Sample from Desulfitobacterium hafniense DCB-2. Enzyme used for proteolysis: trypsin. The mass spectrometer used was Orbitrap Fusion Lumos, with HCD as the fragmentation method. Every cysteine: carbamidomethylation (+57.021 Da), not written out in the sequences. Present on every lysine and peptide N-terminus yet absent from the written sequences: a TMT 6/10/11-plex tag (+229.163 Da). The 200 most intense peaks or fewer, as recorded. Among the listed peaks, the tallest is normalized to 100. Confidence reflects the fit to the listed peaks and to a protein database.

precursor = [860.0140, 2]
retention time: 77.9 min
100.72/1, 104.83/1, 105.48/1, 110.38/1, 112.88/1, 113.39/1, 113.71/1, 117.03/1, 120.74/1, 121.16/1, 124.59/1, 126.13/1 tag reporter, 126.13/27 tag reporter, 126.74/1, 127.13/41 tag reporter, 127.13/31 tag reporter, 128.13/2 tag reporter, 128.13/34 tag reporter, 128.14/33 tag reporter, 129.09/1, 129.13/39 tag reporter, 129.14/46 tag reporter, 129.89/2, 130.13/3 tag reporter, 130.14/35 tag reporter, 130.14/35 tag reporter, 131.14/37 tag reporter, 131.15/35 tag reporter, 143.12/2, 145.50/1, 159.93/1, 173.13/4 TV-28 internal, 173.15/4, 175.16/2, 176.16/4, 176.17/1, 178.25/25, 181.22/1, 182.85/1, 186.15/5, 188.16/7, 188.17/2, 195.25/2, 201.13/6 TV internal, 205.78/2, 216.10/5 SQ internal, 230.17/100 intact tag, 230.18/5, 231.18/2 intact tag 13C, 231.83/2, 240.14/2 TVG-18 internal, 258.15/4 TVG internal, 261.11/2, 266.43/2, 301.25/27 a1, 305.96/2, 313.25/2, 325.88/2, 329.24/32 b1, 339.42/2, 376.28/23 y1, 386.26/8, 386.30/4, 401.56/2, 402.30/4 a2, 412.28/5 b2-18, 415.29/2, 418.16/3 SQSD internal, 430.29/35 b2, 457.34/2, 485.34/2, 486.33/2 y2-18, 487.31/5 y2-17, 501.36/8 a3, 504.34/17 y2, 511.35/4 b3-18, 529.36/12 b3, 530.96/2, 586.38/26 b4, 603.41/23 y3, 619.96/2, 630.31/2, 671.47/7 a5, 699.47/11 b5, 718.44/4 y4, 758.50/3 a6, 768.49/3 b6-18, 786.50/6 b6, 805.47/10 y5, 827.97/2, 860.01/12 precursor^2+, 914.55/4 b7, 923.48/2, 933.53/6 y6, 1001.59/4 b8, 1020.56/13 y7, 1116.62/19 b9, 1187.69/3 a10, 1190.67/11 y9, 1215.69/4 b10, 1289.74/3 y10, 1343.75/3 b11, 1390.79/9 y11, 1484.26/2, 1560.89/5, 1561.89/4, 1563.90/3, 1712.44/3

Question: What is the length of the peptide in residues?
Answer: The peptide is 12 residues long.

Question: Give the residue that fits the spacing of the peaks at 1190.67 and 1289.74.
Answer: The distance between the peaks is 99.07, which fits the residue mass of valine (V), 99.07.

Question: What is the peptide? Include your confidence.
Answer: VTVGLSQSDVQK (confidence 0.99)

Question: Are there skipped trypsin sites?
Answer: Zero.